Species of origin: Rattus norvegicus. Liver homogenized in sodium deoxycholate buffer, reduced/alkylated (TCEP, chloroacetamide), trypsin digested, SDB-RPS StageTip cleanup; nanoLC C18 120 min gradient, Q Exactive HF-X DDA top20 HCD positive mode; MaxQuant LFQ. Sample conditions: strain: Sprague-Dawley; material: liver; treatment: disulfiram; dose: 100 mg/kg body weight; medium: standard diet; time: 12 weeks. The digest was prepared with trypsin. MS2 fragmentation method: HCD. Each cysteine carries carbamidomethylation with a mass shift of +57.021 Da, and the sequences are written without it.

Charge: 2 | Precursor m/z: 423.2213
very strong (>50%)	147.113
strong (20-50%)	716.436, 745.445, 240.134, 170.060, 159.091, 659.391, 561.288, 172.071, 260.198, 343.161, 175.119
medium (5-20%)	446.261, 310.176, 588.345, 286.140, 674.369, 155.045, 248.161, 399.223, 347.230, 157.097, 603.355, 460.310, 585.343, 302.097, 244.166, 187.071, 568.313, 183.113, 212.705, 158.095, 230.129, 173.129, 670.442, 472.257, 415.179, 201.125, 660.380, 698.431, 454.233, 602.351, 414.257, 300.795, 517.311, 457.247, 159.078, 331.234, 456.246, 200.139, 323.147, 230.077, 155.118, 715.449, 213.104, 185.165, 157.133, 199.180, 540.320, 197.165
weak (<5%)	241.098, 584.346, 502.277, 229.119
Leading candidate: GNLDDALK
Match confidence: confident
Could also be: nothing close
Modifications: none | Formula: C35H60N10O14 | Precursor error: -1.2 ppm | Explained intensity: 31% | Taxon: Rattus norvegicus | Neutral mass: 844.428 Da | Order not fixed by the main ion series: G1-N2
Annotation: 147.113 is y1, 561.288 is y5, 172.071 is b2, 260.198 is y2, 343.161 is int. NLD, 446.261 is y4, 674.369 is y6, 155.045 is b2-NH3, 302.097 is int. DDA, 415.179 is int. LDDA, 331.234 is y3